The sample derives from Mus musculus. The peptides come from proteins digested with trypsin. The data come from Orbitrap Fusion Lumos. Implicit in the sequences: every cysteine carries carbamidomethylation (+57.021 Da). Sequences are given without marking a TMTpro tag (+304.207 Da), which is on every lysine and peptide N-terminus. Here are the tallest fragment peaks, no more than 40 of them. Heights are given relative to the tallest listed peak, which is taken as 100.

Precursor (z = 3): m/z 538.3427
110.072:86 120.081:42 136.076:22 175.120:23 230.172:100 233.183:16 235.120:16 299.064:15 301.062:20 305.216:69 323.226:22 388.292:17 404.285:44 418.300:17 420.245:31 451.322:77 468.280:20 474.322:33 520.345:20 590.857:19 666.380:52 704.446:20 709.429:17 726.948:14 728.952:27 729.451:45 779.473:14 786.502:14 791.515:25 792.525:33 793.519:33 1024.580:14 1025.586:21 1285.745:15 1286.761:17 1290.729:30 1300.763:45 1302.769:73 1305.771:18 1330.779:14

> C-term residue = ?
Residue: lysine (K).

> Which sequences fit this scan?
VFDLLNRK
Confidence in the match: fairly high, 95%

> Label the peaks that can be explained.
y1 = 451.322; y5^2 = 474.322; b1 = 404.285; b3 = 666.380; b4 = 779.473; y3-17 = 704.446; imm. F = 120.081; cleaved tag = 305.216